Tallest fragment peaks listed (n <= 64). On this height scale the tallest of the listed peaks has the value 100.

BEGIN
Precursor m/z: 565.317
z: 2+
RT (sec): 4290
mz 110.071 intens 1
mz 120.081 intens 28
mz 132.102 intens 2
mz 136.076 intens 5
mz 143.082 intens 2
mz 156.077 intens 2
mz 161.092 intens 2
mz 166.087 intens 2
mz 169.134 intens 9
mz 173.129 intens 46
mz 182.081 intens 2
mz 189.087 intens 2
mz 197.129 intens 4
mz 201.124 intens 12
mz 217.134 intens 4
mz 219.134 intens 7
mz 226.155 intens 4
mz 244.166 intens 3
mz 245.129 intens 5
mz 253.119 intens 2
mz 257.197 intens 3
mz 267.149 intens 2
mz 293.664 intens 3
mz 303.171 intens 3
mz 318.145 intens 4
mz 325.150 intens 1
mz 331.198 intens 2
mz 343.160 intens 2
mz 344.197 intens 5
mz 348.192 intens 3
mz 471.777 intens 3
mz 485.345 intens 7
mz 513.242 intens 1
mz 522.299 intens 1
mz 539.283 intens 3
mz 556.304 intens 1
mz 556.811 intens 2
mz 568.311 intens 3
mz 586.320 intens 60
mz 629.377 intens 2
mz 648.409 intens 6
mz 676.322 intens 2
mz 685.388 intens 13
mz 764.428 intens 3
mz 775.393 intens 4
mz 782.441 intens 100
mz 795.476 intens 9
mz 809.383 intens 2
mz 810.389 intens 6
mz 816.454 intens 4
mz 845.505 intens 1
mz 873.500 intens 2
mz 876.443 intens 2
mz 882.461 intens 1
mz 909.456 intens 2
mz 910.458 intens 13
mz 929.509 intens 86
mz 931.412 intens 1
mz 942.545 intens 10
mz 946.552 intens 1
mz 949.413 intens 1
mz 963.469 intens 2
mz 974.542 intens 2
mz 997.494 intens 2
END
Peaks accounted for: y2 244.166 | y3 331.198 | y6 586.320 | y6++ 293.664 | y7 685.388 | y8 782.441 | y9 929.509 | b2 201.124 | b3 348.192 | y2-H2O 226.155 | y6-H2O 568.311 | y8-H2O 764.428 | a2 173.129 | int(PV-CO) 169.134 | int(PV) 197.129 | int(FP-CO) 217.134 | int(FP) 245.129 | int(PSAS) 343.160 | int(FPV) 344.197 | int(PVPSAS) 539.283 | immonium F 120.081
Candidate peptides:
1. SIFPVPSASPK | near certain
Monoisotopic mass: 1128.6179 Da; Cleavages seen: 6 of 10; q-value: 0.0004; From protein: Fer-1-like protein 6 (FER1L6, Q2WGJ9); Residues: 54-64; Observed mass: 1128.619 Da; Order not fixed by the main ion series: S1-I2, P6-A8, P10-K11
Likely co-fragmented peptide: STFFYPKLK (2+, m/z 565.82): b2 189.087 | y4 485.345 | y5 648.409 | y6 795.476 | y7 942.545

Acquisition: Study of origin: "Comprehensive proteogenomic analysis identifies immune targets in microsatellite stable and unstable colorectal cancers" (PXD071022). Sample organism: Homo sapiens. Conditions of this sample: material: primary tumor tissue (colon); clinical group: colorectal adenocarcinoma; extract: HLA class I peptides (W6/32 immunoprecipitation). No protease was added before measurement. Instrument = Orbitrap Ascend.